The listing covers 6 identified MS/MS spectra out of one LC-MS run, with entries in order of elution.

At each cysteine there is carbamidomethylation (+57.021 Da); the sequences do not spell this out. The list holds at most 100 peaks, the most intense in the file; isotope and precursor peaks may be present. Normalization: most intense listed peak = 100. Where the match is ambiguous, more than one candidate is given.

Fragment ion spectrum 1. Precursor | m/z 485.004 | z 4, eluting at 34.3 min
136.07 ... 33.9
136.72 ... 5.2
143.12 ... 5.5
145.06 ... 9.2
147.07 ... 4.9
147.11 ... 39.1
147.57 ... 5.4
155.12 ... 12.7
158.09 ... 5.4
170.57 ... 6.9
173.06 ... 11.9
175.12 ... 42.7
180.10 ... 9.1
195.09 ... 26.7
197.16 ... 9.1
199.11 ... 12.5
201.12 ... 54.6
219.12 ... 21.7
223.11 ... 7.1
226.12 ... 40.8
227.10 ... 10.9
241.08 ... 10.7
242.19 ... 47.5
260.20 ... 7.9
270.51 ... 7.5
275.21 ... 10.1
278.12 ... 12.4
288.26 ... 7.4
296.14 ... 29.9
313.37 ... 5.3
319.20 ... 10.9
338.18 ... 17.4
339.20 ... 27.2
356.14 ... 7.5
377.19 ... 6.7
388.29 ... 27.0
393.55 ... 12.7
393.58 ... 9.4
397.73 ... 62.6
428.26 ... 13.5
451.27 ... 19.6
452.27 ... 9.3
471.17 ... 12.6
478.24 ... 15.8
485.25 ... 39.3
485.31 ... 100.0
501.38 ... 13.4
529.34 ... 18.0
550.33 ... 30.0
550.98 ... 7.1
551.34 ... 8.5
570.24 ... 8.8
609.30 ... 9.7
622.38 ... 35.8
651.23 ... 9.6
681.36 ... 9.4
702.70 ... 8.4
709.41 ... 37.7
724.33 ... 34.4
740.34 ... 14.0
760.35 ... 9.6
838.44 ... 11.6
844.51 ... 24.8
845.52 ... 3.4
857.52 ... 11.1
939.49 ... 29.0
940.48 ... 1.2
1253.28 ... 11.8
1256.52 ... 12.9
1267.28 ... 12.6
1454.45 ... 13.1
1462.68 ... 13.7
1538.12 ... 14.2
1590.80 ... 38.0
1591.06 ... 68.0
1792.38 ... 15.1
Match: GHTVTQENPEEDVLLKK
Est. probability: 0.90
Runners-up: none found
Share of listed intensity explained: 15%
Backbone bonds with an ion: 7 of 16
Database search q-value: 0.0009
Protein: 40S ribosomal protein S8 (A0A5K4FBY9)
Location: 74-90
Residues whose order the peaks leave open: G1-H2, V4-E10, E11-V13
Interpreted peaks: y1+ at 147.11; b2+ at 195.09; y2+ at 275.21; b3-H2O+ at 278.12; b3+ at 296.14; b4-H2O+ at 377.19; y3+ at 388.29; b5-H2O+ at 478.24; y4+ at 501.38; y7+ at 844.51; y7+ M+1 at 845.52

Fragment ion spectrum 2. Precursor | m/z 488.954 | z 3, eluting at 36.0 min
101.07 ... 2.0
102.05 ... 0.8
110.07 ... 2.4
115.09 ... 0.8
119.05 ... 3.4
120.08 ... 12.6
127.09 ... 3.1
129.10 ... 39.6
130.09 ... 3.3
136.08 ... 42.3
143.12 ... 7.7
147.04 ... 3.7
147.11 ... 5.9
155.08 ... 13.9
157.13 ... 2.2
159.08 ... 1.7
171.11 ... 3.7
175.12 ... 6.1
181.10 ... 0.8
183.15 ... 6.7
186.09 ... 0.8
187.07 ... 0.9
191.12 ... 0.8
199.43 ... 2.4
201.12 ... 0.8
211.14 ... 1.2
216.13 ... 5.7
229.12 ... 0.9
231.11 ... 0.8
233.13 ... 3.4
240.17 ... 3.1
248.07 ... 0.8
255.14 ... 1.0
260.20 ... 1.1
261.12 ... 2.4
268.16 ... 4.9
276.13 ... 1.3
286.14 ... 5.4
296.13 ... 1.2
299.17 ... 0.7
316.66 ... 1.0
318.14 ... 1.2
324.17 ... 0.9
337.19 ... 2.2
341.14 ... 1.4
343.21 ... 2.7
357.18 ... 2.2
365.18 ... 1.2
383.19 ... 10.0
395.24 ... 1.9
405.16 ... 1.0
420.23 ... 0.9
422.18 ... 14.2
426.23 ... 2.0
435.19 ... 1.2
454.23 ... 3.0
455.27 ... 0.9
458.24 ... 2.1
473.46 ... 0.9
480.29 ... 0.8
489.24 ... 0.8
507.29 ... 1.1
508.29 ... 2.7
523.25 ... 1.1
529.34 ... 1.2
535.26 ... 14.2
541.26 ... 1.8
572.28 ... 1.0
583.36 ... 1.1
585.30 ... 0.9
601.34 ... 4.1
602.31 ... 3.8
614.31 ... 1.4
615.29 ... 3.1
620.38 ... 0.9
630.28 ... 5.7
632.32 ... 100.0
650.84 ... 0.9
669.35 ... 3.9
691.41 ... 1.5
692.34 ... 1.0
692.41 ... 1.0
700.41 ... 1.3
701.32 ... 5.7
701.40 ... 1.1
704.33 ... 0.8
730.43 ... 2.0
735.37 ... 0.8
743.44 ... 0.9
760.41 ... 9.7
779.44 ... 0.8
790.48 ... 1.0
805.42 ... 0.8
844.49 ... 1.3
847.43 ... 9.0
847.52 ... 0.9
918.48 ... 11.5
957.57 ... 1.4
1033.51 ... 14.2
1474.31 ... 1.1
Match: LASHVITGQQVAIK
Est. probability: 0.90
Runners-up: none found
Share of listed intensity explained: 14%
Backbone bonds with an ion: 6 of 13
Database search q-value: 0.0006
Residues whose order the peaks leave open: L1-V5, Q9-A12
Interpreted peaks: immonium Q at 101.07; immonium H at 110.07; y1-H2O+ at 129.10; y1-NH3+ at 130.09; y1+ at 147.11; a2+ at 157.13; y2+ at 260.20; a5+ at 480.29; b5+ at 508.29; y7+ at 743.44; b8+ at 779.44; y8+ at 844.49; y9+ at 957.57
Looks chimeric with: YPGIDASKPISCR, charge 3, m/z 488.58; its peaks: y1+ at 175.12; b2+ at 261.12; b3+ at 318.14; y3+ at 422.18; y4+ at 535.26; y5+ at 632.32; y6+ at 760.41; y8+ at 918.48; y9+ at 1033.51

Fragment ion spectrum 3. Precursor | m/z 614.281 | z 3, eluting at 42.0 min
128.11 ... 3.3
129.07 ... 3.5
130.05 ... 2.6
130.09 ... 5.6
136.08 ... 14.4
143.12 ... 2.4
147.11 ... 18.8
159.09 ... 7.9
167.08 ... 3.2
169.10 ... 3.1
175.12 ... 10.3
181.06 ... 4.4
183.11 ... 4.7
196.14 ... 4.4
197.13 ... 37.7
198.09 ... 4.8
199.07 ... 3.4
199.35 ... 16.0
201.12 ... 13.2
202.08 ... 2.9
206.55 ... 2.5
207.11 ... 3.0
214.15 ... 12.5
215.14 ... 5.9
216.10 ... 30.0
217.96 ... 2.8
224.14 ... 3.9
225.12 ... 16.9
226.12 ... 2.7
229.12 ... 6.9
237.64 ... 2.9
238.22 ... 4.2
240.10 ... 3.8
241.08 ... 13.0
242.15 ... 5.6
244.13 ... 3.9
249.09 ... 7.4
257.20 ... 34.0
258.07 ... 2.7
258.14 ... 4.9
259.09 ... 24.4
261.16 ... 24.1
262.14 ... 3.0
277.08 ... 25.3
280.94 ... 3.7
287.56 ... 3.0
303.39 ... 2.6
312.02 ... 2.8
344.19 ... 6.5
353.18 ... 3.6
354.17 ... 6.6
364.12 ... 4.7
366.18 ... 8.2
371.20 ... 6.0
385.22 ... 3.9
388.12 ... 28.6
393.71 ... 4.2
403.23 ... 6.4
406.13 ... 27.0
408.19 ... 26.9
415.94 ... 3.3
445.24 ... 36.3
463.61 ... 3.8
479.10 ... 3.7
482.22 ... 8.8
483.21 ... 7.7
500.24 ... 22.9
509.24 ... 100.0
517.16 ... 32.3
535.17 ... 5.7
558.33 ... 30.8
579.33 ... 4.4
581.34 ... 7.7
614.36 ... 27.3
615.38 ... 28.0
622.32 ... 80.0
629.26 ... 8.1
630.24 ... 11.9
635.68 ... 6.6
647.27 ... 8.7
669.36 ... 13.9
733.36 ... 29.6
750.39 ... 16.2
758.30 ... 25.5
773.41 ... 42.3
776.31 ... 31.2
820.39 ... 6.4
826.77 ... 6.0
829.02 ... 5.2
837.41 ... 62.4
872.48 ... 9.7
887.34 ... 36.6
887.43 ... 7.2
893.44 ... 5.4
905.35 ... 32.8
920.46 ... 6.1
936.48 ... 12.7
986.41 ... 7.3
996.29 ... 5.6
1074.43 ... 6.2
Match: QLEEM(ox)EEVSQITM(ox)NK
Est. probability: 0.99
Runners-up: none found
Share of listed intensity explained: 73%
Backbone bonds with an ion: 12 of 14
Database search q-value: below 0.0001
Residues whose order the peaks leave open: Q1-L2
Interpreted peaks: y1-NH3+ at 130.09; y1+ at 147.11; int(IT-H2O) at 197.13; int(SQ-H2O) at 198.09; int(EV-CO) at 201.12; a2+ at 214.15; int(IT) at 215.14; int(SQ) at 216.10; b2-H2O+ at 224.14; b2-NH3+ at 225.12; int(EV) at 229.12; int(EE-H2O) at 241.08; b2+ at 242.15; y2-NH3+ at 244.13; int(TM(ox)) at 249.09; int(EE) at 259.09; y2+ at 261.16; int(EM(ox)) at 277.08; y3-CH4SO+ at 344.19; b3-H2O+ at 353.18; b3-NH3+ at 354.17; int(EEM(ox)-H2O) at 388.12; int(EEM(ox)) at 406.13; y3+ at 408.19; y4-CH4SO+ at 445.24; b4-H2O+ at 482.22; b4-NH3+ at 483.21; b4+ at 500.24; y4+ at 509.24; int(EEM(ox)E) at 535.17; y5-CH4SO+ at 558.33; y5+ at 622.32; b5-H2O+ at 629.26; b5-NH3+ at 630.24; b5+ at 647.27; y6-NH3+ at 733.36; y6+ at 750.39; b6-H2O+ at 758.30; y7-CH4SO+ at 773.41; b6+ at 776.31; y7-NH3+ at 820.39; y7+ at 837.41; y8-CH4SO+ at 872.48; b7-H2O+ at 887.34; b7+ at 905.35; y8+ at 936.48; b8-H2O+ at 986.41; b9-NH3+ at 1074.43

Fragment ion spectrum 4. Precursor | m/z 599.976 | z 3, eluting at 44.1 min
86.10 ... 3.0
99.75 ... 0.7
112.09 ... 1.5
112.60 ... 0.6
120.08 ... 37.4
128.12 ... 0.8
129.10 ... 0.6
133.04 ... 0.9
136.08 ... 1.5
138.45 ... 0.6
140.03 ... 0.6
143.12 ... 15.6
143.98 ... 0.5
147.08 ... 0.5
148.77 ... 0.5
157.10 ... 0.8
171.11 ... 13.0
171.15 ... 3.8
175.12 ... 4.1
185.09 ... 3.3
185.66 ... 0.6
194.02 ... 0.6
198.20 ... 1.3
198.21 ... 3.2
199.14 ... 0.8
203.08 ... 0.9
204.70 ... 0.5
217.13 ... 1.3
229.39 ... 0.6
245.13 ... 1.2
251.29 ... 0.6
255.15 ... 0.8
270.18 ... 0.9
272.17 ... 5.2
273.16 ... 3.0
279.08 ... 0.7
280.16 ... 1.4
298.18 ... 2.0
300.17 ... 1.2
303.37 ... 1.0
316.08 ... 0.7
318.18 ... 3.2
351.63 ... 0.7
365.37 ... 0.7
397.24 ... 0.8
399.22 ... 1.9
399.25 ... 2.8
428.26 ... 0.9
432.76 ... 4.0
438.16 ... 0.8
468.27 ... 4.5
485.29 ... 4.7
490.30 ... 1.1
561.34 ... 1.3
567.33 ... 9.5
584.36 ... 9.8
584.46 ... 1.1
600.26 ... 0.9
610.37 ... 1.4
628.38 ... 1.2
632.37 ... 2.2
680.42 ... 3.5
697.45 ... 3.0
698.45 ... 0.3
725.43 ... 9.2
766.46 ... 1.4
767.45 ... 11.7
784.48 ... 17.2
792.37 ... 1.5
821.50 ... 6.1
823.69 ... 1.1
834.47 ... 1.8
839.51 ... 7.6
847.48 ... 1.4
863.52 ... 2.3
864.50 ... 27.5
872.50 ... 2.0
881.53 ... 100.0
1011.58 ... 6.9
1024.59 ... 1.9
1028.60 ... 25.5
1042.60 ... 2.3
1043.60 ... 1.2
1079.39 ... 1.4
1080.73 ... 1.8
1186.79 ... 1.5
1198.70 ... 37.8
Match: VVAGGAYVCSTTAATTIR
Est. probability: 0.90
Runners-up: none found
Share of listed intensity explained: 5%
Backbone bonds with an ion: 7 of 17
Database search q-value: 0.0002
Residues whose order the peaks leave open: G4-S10, T15-I17
Interpreted peaks: immonium L/I at 86.10; immonium R-NH3 at 112.09; immonium C(cam) at 133.04; immonium Y at 136.08; a2+ at 171.15; y1+ at 175.12; b2+ at 199.14; b3+ at 270.18; y4+ at 490.30; y5+ at 561.34; y6+ at 632.37; y8+ at 834.47

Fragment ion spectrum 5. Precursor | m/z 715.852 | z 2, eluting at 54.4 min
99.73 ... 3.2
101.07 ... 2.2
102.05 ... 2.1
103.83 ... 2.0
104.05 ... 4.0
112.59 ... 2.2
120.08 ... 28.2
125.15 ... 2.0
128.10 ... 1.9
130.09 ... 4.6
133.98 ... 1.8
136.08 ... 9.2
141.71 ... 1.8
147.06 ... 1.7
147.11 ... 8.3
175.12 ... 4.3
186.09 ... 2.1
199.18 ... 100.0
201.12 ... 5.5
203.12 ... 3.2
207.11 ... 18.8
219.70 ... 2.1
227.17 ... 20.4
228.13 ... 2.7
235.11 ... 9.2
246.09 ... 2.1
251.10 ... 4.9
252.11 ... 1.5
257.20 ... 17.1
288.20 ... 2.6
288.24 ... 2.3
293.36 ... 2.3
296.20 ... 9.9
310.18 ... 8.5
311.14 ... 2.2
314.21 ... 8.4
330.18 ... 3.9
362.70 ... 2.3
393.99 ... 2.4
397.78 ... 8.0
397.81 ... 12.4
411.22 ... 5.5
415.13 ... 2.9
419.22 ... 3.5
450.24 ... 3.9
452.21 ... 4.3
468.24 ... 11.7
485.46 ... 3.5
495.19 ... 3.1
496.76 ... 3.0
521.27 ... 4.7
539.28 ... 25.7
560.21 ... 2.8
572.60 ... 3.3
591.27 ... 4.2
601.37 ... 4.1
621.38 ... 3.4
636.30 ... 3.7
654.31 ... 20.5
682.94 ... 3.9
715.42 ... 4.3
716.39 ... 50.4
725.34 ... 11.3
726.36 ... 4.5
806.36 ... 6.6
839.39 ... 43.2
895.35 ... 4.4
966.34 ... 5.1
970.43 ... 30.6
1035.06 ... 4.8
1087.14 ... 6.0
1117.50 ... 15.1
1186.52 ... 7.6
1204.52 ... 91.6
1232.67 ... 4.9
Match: IISFMNADAGTYK
Est. probability: 0.99
Runners-up: none found
Share of listed intensity explained: 69%
Backbone bonds with an ion: 11 of 12
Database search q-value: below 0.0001
Residues whose order the peaks leave open: none
Interpreted peaks: immonium M at 104.05; immonium F at 120.08; y1-NH3+ at 130.09; immonium Y at 136.08; y1+ at 147.11; int(NA) at 186.09; a2+ at 199.18; int(IS) at 201.12; int(SF-CO) at 207.11; b2+ at 227.17; int(SF) at 235.11; int(MN) at 246.09; b3-H2O+ at 296.20; y2+ at 310.18; b3+ at 314.21; y3+ at 411.22; y4-H2O+ at 450.24; y4+ at 468.24; y5-H2O+ at 521.27; y5+ at 539.28; y6-H2O+ at 636.30; y6+ at 654.31; y7+ at 725.34; y8+ at 839.39; y9+ at 970.43; y10+ at 1117.50; y11-H2O+ at 1186.52; y11+ at 1204.52

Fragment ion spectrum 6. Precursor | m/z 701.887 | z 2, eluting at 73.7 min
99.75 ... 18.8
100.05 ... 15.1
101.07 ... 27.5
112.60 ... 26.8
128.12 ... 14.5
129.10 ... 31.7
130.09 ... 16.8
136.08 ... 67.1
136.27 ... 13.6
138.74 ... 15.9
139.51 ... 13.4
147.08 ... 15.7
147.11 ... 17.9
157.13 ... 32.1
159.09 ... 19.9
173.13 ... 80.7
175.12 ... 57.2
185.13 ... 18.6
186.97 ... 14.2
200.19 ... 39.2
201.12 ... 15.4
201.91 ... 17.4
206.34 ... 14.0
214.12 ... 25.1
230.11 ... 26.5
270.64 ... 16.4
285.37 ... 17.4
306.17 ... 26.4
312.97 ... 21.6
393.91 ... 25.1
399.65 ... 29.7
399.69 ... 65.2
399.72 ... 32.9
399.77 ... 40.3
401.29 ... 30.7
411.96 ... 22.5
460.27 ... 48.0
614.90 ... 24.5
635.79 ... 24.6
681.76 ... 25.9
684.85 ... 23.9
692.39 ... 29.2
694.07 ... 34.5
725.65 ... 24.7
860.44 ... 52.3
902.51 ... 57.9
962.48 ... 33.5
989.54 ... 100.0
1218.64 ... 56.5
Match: LATQSSWLDLLR
Est. probability: 0.90
Runners-up: none found
Share of listed intensity explained: 26%
Backbone bonds with an ion: 5 of 11
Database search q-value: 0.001
Protein: phosphoinositide 5-phosphatase (A0A5K4F882)
Location: 785-796
Residues whose order the peaks leave open: L1-A2, T3-Q4, S6-D9
Interpreted peaks: immonium Q at 101.07; a2+ at 157.13; immonium W at 159.09; y1+ at 175.12; b2+ at 185.13; y3+ at 401.29; y7+ at 902.51; y8+ at 989.54; y10+ at 1218.64

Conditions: This one is from Schistosoma mansoni. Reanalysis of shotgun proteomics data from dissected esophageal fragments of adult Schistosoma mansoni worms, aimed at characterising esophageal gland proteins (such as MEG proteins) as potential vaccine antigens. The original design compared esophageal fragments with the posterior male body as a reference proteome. Cleavage enzyme: trypsin. The data come from Q Exactive HF.